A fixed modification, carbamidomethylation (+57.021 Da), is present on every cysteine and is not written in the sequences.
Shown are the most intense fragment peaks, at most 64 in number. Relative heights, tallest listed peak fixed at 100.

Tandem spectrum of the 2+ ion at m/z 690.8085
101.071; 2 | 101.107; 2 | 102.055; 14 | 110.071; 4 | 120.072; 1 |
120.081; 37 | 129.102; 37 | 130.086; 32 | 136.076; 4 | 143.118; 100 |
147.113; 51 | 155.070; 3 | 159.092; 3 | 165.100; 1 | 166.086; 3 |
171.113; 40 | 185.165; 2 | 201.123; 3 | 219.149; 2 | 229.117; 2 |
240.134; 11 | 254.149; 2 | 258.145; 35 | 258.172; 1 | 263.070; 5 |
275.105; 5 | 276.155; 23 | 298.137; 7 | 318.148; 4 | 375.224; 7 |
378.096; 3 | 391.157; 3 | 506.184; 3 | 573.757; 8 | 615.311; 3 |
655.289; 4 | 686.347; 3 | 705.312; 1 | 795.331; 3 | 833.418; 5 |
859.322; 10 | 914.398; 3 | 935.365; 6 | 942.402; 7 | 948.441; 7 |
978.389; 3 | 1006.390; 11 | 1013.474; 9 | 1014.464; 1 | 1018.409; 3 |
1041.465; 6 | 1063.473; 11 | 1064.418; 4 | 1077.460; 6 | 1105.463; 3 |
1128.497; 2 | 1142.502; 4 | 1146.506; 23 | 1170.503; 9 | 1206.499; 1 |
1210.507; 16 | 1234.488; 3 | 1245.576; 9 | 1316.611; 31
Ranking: unassigned

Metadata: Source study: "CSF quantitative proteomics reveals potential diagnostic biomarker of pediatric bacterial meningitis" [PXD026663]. Sample source (organism): Homo sapiens. Conditions of this sample: material: cerebrospinal fluid. Digested with trypsin. Spectra were acquired on Q Exactive. Fragment m/z values are singly charged equivalents where a charge could be assigned, and as recorded otherwise.